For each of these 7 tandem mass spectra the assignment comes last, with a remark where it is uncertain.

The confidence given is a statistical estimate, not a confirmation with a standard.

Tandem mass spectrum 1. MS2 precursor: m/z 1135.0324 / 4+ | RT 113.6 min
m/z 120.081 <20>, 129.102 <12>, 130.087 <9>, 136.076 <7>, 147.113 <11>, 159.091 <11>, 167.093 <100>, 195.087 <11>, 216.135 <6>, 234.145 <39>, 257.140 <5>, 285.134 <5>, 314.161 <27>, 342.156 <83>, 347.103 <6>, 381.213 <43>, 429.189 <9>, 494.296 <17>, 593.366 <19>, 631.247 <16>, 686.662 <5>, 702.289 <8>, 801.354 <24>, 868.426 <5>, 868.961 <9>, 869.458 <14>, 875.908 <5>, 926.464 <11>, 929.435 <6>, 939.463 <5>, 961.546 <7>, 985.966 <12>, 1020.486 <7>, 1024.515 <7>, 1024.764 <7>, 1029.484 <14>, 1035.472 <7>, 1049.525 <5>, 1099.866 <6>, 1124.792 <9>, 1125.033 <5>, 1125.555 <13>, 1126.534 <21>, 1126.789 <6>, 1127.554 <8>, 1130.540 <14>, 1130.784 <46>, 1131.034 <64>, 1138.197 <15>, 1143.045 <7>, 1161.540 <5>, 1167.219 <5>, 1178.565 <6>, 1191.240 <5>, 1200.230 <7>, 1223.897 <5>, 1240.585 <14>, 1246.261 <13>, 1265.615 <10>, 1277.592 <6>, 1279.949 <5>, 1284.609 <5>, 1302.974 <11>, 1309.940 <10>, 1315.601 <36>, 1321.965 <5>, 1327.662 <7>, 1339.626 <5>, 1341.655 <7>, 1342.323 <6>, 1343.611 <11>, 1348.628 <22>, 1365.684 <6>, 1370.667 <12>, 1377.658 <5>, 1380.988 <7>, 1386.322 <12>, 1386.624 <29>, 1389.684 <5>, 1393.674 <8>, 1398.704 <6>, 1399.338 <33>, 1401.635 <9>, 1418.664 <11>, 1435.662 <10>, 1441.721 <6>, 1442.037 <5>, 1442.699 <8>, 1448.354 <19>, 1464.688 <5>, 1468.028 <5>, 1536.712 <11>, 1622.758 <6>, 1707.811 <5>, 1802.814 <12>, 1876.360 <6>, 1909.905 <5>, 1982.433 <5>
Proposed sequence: H[Carbamidomethyl]FSSDAVPHPRFYC[Carbamidomethyl]VLSPEASEDDLNRLDSVAC[Carbamidomethyl]DVLFSK
Estimated confidence: medium
Other possibilities: [Carbamidomethyl]-HFSSDAVPHPRFYC[Carbamidomethyl]VLSPEASEDDLNRLDSVAC[Carbamidomethyl]DVLFSK, very low
Peak labels for the first candidate:
- 120.081: imm. F
- 129.102: y1-18
- 130.087: y1-17
- 136.076: imm. Y
- 147.113: y1
- 167.093: a1
- 216.135: y2-18
- 234.145: y2
- 314.161: a2
- 342.156: b2
- 347.103: int(AC[Carbamidomethyl]D)
- 381.213: y3
- 429.189: b3
- 494.296: y4
- 593.366: y5
- 631.247: b5
- 686.662: b17^3
- 702.289: b6
- 801.354: b7
- 868.426: y7
- 868.961: y15^2
- 869.458: y15^2+i
- 926.464: y16^2
- 929.435: b15^2
- 939.463: y8
- 985.966: b16^2
- 1020.486: b17-18^2
- 1029.484: b17^2
- 1035.472: b9
- 1099.866: b28^3
- 1125.555: y10
- 1127.554: y20^2
- 1130.540: parent-18^4
- 1130.784: parent-17^4
- 1131.034: parent-17^4+i
- 1138.197: b29^3
- 1167.219: b30^3
- 1200.230: b31^3
- 1223.897: b32^3
- 1240.585: y11
- 1246.261: y32^3
- 1277.592: b22-17^2
- 1302.974: y34^3
- 1315.601: b34^3
- 1343.611: b23^2
- 1348.628: b35^3
- 1386.322: b36^3
- 1399.338: y37^3
- 1418.664: b12-17
- 1435.662: b12
- 1448.354: y38^3
- 1909.905: y33-17^2

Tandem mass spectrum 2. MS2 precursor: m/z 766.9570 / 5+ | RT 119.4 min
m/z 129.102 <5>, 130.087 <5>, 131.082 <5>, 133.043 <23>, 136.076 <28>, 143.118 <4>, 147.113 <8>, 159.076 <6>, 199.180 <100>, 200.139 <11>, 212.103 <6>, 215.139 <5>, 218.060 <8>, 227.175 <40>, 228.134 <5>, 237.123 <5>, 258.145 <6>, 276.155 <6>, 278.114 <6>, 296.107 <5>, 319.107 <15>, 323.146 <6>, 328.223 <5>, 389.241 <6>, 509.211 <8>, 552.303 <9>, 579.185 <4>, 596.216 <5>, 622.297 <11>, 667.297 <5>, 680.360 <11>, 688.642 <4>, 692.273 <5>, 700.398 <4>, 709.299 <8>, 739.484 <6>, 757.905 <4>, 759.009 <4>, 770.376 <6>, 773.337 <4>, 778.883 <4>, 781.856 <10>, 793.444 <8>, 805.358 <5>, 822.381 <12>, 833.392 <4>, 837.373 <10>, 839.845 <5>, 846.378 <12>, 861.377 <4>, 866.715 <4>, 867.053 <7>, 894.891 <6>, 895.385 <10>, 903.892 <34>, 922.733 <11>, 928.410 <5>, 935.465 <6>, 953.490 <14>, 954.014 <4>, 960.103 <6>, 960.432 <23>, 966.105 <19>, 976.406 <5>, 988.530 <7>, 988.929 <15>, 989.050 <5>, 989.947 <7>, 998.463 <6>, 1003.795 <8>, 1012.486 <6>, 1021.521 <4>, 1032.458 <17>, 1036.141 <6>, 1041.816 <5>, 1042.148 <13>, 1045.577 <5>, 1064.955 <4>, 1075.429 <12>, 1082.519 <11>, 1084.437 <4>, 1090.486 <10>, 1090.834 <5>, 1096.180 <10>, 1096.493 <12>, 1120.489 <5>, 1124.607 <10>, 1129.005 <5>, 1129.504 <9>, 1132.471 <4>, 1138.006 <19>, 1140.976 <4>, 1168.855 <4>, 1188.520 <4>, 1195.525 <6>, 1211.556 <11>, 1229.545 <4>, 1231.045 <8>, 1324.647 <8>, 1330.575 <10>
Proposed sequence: LITGC[Carbamidomethyl]YNILANHADPNSGLDESILEEC[Carbamidomethyl]LQYLEK plus a calcium ion in place of two protons (+37.947 Da), site not determined
Estimated confidence: fairly high
Other possibilities: -
Peak labels:
- 129.102: y1-18
- 130.087: y1-17
- 131.082: int(TG-28)
- 133.043: imm. C(cam)
- 136.076: imm. Y
- 147.113: y1
- 159.076: int(TG)
- 199.180: a2
- 200.139: int(NI-28)
- 212.103: int(PN)
- 215.139: int(IT)
- 218.060: int(GC[Carbamidomethyl])
- 227.175: b2
- 228.134: int(NI)
- 258.145: y2-18
- 276.155: y2
- 278.114: int(YN)
- 319.107: int(TGC[Carbamidomethyl])
- 323.146: int(ANH)
- 328.223: b3
- 389.241: y3
- 552.303: y4
- 680.360: y5
- 778.883: b14^2
- 793.444: y6
- 805.358: b7-17
- 822.381: b7
- 837.373: y13-18^2
- 846.378: y13^2
- 866.715: y22^3
- 867.053: y22^3+i
- 894.891: y14-18^2
- 895.385: y14-17^2
- 903.892: y14^2
- 928.410: y24^3
- 935.465: b8
- 960.432: y15^2
- 966.105: y25^3
- 1003.795: y26^3
- 1032.458: y17^2
- 1041.816: y27^3
- 1042.148: y27^3+i
- 1082.519: y8
- 1129.005: y19-18^2
- 1129.504: y19-17^2
- 1138.006: y19^2
- 1188.520: b22-18^2
- 1195.525: y20^2
- 1211.556: y9
- 1231.045: y21^2
- 1324.647: y10

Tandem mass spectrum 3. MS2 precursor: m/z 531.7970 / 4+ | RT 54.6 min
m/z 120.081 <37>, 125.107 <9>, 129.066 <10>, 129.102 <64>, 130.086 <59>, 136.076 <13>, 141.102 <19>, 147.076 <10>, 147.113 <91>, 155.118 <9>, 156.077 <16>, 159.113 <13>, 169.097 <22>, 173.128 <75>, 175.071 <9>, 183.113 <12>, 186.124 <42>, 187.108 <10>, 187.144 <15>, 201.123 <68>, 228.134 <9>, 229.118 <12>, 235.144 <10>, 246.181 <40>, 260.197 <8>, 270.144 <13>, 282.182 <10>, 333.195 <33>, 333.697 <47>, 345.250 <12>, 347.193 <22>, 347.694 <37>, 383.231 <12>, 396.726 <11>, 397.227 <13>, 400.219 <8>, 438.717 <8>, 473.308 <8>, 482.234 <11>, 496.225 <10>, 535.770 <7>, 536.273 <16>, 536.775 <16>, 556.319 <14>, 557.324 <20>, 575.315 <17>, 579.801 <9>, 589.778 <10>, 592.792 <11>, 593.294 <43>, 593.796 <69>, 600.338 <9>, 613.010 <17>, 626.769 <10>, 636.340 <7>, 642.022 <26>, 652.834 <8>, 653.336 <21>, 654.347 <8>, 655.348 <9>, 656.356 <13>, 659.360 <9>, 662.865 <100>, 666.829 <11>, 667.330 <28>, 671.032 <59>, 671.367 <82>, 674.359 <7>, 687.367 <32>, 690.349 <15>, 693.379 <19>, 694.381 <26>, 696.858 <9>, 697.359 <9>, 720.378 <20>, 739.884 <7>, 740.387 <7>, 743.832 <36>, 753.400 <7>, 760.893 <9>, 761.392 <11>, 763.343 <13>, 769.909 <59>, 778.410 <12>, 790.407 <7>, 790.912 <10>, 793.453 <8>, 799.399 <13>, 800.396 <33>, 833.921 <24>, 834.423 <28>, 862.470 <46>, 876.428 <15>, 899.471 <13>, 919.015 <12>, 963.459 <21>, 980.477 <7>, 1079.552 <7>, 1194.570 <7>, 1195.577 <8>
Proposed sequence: LSSIK[Carbamidomethyl]VDTRYTTTQQVVK
Estimated confidence: fairly high
Other possibilities: -
Mods: carbamidomethylation on K5; Explained intensity: 44%; Bonds covered: 11 of 17; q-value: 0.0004
Peak labels:
- 129.102: y1-18
- 130.086: y1-17
- 136.076: imm. Y
- 147.113: y1
- 173.128: y3^2
- 183.113: b2-18
- 201.123: b2
- 246.181: y2
- 270.144: b3-18
- 345.250: y3
- 383.231: b4-18
- 400.219: int(K[Carbamidomethyl]VD)
- 473.308: y4
- 575.315: y14^3
- 613.010: y15^3
- 642.022: y16^3
- 654.347: y11-17^2
- 662.865: y11^2
- 671.032: y17^3
- 671.367: y17^3+i
- 720.378: y12^2
- 753.400: b13-18^2
- 761.392: y13-17^2
- 769.909: y13^2
- 862.470: y14^2
- 919.015: y15^2

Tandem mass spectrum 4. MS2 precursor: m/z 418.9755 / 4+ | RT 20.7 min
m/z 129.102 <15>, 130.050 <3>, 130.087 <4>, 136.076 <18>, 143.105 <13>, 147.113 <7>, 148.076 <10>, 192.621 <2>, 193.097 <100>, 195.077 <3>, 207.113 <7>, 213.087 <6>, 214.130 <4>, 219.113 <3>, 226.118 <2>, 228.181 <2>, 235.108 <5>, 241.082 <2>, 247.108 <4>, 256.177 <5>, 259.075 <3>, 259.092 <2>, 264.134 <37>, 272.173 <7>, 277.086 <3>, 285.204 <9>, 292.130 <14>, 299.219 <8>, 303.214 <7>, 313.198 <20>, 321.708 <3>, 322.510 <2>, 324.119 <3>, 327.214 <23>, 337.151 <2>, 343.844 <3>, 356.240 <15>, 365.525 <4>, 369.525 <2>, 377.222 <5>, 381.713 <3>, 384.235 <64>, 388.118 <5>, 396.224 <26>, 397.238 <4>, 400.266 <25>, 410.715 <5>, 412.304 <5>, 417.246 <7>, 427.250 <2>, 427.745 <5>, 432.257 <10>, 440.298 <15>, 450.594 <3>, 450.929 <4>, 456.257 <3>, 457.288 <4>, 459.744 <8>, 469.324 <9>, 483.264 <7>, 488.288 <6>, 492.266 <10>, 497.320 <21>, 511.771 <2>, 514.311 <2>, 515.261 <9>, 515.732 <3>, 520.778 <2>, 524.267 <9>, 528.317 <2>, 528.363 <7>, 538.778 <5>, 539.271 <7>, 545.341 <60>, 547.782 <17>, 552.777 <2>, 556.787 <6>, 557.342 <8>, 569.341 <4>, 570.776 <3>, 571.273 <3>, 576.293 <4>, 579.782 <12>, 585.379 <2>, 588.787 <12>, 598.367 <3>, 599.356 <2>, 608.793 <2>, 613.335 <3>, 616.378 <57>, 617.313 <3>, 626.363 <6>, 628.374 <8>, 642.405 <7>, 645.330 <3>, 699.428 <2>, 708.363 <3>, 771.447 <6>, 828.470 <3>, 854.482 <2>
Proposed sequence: [Carbamidomethyl]-RVALEEM[Oxidation]ENKPRK
Estimated confidence: medium
Other possibilities: -
Peak labels:
- 129.102: y1-18
- 130.087: y1-17
- 147.113: y1
- 192.621: b3^2
- 214.130: b1
- 285.204: a2
- 303.214: y2
- 313.198: b2
- 321.708: y5^2
- 356.240: a3
- 377.222: y6-18^2
- 384.235: b3
- 400.266: y3
- 427.745: y7-64^2
- 459.744: y7^2
- 469.324: a4
- 492.266: y8-64^2
- 497.320: b4
- 515.261: y8-18^2
- 524.267: y8^2
- 528.363: y4
- 556.787: y9-64^2
- 579.782: y9-18^2
- 588.787: y9^2
- 598.367: a5
- 613.335: y10-64^2
- 626.363: b5
- 642.405: y5
- 645.330: y10^2
- 771.447: y6
- 854.482: y7-64

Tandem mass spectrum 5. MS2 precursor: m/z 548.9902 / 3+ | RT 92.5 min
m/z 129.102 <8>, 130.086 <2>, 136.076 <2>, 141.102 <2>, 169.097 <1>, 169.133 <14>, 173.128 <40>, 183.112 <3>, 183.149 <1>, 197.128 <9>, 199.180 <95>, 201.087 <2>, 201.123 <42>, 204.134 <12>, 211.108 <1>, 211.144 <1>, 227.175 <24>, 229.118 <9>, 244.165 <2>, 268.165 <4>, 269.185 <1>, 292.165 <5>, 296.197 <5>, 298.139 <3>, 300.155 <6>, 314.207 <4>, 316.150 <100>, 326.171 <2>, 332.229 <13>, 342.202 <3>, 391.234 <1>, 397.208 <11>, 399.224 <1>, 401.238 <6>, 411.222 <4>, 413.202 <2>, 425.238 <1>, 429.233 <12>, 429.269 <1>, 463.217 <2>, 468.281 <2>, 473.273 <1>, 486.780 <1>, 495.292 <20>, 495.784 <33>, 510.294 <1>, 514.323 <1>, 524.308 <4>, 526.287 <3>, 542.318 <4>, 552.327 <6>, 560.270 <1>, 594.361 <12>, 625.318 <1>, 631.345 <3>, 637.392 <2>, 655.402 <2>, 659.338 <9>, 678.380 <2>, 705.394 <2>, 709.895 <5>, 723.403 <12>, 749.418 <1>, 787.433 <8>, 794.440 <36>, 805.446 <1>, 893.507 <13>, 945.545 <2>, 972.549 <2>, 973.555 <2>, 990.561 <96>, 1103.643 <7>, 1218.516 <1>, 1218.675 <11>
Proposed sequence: IISLDLPVAEVYK[Carbamidomethyl]K
Estimated confidence: medium
Other possibilities: IISLDLPVAEVYKK[Carbamidomethyl], very low
Peak labels for the first candidate:
- 129.102: y1-18
- 130.086: y1-17
- 136.076: imm. Y
- 169.133: int(PV-28)
- 173.128: int(IS-28)
- 183.112: int(IS-18)
- 183.149: int(LP-28)
- 197.128: int(PV)
- 199.180: a2
- 201.087: int(AE)
- 201.123: int(IS)
- 211.144: int(LP)
- 227.175: b2
- 229.118: int(LD)
- 268.165: int(PVA)
- 296.197: b3-18
- 298.139: int(SLD-18)
- 300.155: int(VAE)
- 314.207: b3
- 316.150: int(SLD)
- 326.171: int(DLP)
- 332.229: y2
- 342.202: int(LDL)
- 397.208: int(PVAE)
- 399.224: int(VAEV)
- 425.238: int(DLPV)
- 429.233: int(ISLD)
- 463.217: int(AEVY)
- 486.780: y8-18^2
- 495.292: y3
- 495.784: y8^2
- 514.323: a5
- 524.308: b5-18
- 542.318: b5
- 552.327: y9^2
- 594.361: y4
- 637.392: b6-18
- 655.402: b6
- 659.338: int(PVAEVY)
- 705.394: y5-18
- 709.895: y12^2
- 723.403: y5
- 794.440: y6
- 893.507: y7
- 972.549: y8-18
- 973.555: y8-18+i
- 990.561: y8
- 1103.643: y9
- 1218.675: y10

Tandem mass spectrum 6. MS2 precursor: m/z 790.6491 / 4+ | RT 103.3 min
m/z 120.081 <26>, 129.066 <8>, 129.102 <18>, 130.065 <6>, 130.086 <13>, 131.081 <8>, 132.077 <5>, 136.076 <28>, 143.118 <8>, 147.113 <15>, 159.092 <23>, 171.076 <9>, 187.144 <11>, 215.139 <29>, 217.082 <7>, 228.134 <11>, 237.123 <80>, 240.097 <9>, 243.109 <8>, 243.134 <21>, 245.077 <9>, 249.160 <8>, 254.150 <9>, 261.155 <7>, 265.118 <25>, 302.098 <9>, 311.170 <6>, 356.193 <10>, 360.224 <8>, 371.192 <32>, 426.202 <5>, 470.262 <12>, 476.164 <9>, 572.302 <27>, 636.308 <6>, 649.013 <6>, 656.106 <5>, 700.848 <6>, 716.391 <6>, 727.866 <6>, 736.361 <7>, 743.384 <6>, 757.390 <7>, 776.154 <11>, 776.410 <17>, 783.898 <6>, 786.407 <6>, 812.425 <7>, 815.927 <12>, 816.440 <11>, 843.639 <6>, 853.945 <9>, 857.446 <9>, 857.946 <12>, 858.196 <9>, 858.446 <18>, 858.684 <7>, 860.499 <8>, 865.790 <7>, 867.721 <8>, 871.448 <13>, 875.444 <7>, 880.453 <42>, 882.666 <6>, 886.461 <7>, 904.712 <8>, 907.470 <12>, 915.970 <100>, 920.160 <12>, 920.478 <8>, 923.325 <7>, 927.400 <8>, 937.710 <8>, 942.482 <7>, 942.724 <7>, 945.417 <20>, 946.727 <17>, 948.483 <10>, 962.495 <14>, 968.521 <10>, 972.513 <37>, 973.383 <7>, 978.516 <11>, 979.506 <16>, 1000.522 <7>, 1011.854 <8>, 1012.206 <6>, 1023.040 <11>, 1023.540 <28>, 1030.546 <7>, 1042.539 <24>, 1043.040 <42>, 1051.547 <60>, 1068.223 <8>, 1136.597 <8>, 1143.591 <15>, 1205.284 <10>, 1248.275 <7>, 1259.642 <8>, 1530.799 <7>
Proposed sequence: LEQVSSDEGIGTLAEN[Ammonia-loss]LLEALREHPDVNK
Estimated confidence: low
Other possibilities: -
Peak labels:
- 129.102: y1-18
- 130.086: y1-17
- 131.081: y2^2
- 147.113: y1
- 215.139: a2
- 217.082: int(DE-28)
- 228.134: int(QV)
- 237.123: y6^3
- 243.134: b2
- 245.077: int(DE)
- 261.155: y2
- 302.098: int(DEG)
- 360.224: y3
- 371.192: b3
- 470.262: b4
- 572.302: y5
- 815.927: y14^2
- 871.448: y15-18^2
- 880.453: y15^2
- 915.970: y16^2
- 927.400: b9-18
- 945.417: b9
- 972.513: y17^2
- 1023.040: y18^2
- 1042.539: y19-18^2
- 1043.040: y19-17^2
- 1051.547: y19^2
- 1136.597: y21^2

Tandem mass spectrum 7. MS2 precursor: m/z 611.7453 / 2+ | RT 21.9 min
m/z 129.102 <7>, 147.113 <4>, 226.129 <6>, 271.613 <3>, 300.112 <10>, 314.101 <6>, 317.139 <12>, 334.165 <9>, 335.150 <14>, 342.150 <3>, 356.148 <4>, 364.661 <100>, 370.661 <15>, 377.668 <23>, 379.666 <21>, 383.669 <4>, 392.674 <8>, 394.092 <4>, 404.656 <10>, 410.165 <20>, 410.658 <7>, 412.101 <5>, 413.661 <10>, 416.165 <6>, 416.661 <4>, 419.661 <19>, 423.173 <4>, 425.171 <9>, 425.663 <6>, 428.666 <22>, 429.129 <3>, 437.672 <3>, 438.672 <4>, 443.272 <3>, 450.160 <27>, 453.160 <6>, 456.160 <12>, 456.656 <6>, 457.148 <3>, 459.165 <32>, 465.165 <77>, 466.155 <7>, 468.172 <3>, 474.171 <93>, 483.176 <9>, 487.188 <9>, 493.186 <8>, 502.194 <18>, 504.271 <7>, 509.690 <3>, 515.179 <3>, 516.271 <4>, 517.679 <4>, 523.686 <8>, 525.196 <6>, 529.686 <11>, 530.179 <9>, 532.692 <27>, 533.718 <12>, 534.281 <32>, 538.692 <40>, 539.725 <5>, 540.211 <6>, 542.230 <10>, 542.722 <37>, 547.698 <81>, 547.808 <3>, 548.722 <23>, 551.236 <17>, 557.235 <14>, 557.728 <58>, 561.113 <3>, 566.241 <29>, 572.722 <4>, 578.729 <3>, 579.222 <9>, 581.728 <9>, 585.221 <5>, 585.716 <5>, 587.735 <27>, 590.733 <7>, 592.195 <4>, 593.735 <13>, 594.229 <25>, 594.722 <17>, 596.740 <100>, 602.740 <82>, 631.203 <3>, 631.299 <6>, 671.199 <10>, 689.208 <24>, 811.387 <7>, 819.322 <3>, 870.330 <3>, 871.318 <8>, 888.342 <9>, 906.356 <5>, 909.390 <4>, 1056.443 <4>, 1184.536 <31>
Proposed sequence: C[Carbamidomethyl]RSINYDEK with a calcium ion in place of two protons (+37.947 Da); the site is not settled
Estimated confidence: medium
Other possibilities: -
Peak labels:
- 129.102: y1-18
- 147.113: y1
- 300.112: b2-17
- 314.101: y2
- 317.139: b2
- 410.165: y6^2
- 412.101: y3-17
- 429.129: y3
- 529.686: b8-18^2
- 530.179: b8-17^2
- 538.692: b8^2
- 592.195: y4
- 602.740: parent-18^2
- 631.299: b5
- 689.208: y5-17
- 819.322: y6
- 888.342: y7-18
- 906.356: y7
- 909.390: b7

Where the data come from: Protein digestion was performed with trypsin. Spectra were recorded on Orbitrap Exploris 480 using HCD fragmentation.